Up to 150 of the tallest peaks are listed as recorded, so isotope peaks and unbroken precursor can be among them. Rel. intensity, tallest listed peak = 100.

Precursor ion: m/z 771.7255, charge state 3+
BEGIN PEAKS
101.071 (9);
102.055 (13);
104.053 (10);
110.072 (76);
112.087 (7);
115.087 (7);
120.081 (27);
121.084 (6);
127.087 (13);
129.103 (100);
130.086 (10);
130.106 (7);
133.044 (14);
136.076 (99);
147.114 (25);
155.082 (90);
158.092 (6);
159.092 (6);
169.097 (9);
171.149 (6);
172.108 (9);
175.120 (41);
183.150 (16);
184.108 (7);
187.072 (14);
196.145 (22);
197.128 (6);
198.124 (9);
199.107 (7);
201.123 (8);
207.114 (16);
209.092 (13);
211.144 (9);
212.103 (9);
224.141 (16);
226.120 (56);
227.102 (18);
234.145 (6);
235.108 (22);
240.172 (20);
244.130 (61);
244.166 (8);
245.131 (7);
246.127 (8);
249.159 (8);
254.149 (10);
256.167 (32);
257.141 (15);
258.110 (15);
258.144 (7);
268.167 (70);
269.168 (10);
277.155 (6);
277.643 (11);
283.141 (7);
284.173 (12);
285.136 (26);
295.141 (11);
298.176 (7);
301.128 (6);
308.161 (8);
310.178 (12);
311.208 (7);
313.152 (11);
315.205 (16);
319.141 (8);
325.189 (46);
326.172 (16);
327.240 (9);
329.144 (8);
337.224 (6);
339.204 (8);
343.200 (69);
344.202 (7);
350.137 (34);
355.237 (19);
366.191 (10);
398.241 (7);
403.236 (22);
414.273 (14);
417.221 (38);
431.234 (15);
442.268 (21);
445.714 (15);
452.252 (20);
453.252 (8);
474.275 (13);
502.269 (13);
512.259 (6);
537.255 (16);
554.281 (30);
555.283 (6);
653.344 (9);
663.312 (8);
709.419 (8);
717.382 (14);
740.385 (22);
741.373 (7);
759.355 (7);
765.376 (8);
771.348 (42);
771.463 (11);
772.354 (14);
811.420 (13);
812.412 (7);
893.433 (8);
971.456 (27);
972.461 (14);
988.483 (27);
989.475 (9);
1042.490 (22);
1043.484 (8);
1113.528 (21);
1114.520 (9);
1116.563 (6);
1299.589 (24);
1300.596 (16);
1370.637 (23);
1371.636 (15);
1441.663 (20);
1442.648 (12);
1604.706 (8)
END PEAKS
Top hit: DKVVPGLYAAGEAAC[Carbamidomethyl]ASVHGANR
Match confidence: high, 99%
Alternatives: -
PTMs: carbamidomethylation on C15; Precursor error: +9.3 ppm; Bond coverage: 16 of 22
Peak labels: 175.120: y1 | 417.221: y4 | 554.281: y5 | 277.643: y5^2 | 653.344: y6 | 740.385: y7 | 811.420: y8 | 971.456: y9 | 1042.490: y10 | 1113.528: y11 | 1299.589: y13 | 1370.637: y14 | 1441.663: y15 | 244.130: b2 | 343.200: b3 | 442.268: b4 | 709.419: b7 | 158.092: y1-NH3 | 537.255: y5-NH3 | 226.120: b2-H2O | 227.102: b2-NH3 | 325.189: b3-H2O | 326.172: b3-NH3 | 315.205: a3 | 414.273: a4 | 127.087: int PG-CO | 155.082: int PG | 187.072: int GE | 197.128: int VP | 207.114: int YA-CO | 235.108: int YA | 249.159: int LY-CO | 254.149: int VPG | 258.110: int AGE | 258.144: int ASV | 268.167: int PGL | 277.155: int LY | 327.240: int KVV | 329.144: int AAGE | 431.234: int PGLY | 502.269: int PGLYA | 102.055: imm E | 110.072: imm H | 112.087: imm R-NH3 | 133.044: imm C(cam) | 136.076: imm Y | 269.168: int PGL iso1 | 344.202: b3 iso1 | 555.283: y5 iso1 | 972.461: y9 iso1 | 1300.596: y13 iso1 | 1371.636: y14 iso1

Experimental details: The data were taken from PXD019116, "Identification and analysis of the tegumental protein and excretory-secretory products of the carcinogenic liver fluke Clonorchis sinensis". Organisms in this study: Rattus norvegicus and Clonorchis sinensis. Sample conditions: time: adult stage. The proteins were cleaved with trypsin. Instrument: LTQ Orbitrap Elite.